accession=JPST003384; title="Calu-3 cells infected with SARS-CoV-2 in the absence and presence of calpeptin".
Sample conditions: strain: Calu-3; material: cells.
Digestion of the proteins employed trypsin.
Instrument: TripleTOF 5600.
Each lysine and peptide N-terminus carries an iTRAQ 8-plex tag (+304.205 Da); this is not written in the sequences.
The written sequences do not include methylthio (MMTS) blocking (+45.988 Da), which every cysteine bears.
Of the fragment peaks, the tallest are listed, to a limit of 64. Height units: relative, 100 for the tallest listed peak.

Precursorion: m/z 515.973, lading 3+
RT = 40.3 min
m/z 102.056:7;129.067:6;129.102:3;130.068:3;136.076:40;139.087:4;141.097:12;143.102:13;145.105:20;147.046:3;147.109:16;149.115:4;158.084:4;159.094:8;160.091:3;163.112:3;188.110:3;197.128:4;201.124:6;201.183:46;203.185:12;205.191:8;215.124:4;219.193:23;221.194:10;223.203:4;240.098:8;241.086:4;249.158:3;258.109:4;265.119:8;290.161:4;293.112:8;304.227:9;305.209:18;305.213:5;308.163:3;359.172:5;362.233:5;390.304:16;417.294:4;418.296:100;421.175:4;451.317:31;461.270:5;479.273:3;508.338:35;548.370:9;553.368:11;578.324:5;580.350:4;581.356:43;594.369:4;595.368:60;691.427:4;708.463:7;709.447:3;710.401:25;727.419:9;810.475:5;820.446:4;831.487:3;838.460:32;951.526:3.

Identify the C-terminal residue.
K, lysine.

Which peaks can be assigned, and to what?
451.317 is y1 +K, 508.338 is y2 +G, 595.368 is y3 +S, 418.296 is b1 +L, 581.356 is b2 +Y, 710.401 is b3 +E, 838.460 is b4 +Q, 691.427 is y4-NH3, 820.446 is b4-H2O, 390.304 is a1, 553.368 is a2, 201.124 is LS internal, 240.098 is EQ-H2O internal, 258.109 is EQ internal, 265.119 is YE-CO internal, 293.112 is YE internal, 102.056 is immonium E, 136.076 is immonium Y, 305.213 is intact tag

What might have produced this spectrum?
1) LYEQLSGK | very strong

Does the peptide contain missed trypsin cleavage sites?
It has none.

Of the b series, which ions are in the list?
b1, b2, b3 and b4.